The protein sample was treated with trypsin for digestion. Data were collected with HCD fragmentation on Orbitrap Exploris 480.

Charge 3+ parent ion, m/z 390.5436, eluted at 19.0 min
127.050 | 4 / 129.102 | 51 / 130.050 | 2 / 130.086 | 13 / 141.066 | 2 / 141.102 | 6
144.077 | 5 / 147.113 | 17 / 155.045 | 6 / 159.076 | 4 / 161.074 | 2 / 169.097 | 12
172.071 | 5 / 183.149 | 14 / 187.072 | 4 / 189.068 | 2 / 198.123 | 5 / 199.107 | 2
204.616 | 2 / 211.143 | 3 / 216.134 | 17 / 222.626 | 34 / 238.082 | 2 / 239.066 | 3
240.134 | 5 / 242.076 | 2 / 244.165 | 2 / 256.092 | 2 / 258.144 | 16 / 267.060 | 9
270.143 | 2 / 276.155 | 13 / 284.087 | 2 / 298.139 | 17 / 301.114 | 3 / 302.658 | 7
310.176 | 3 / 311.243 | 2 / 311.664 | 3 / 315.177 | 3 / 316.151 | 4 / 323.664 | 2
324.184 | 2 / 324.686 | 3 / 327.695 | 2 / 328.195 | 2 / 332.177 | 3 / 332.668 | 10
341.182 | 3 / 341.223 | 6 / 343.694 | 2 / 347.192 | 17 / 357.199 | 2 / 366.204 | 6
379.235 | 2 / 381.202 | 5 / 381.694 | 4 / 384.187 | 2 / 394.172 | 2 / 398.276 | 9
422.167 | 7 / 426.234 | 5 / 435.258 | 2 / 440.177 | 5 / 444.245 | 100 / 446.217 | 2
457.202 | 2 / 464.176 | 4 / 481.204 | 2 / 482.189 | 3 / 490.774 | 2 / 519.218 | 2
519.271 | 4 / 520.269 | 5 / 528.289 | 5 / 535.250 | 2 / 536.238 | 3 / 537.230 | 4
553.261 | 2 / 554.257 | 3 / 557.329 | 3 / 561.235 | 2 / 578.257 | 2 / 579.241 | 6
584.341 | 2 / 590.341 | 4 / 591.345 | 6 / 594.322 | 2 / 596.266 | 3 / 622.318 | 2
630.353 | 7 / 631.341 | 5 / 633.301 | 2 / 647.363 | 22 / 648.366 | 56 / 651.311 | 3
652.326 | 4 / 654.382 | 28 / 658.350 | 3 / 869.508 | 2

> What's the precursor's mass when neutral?
1168.609 Da, found by subtracting 1.00728 from the m/z and multiplying the difference by 3.

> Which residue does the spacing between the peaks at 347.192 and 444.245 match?
The gap is 97.053, which matches proline (P), residue mass 97.053.

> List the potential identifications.
- NGESKPIPAEK (high, 99%)

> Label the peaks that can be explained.
| m/z | ion |
|---|---|
| 129.102 | y1-H2O+ |
| 130.086 | y1-NH3+ |
| 144.077 | a2+ |
| 147.113 | y1+ |
| 155.045 | b2-NH3+ |
| 172.071 | b2+ |
| 222.626 | y4++ |
| 258.144 | y2-H2O+ |
| 276.155 | y2+ |
| 284.087 | b3-NH3+ |
| 298.139 | PAE internal |
| 301.114 | b3+ |
| 327.695 | y6++ |
| 347.192 | y3+ |
| 379.235 | PIPA internal |
| 426.234 | y4-H2O+ |
| 435.258 | y8++ |
| 444.245 | y4+ |
| 490.774 | y9-H2O++ |
| 528.289 | y10++ |
| 557.329 | y5+ |
| 596.266 | b6-NH3+ |
| 654.382 | y6+ |
| 869.508 | y8+ |

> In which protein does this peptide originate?
Pre-mRNA-processing factor 39 isoform X1 (LOC113504863, A0A7E5WSK8), residues 370 to 380.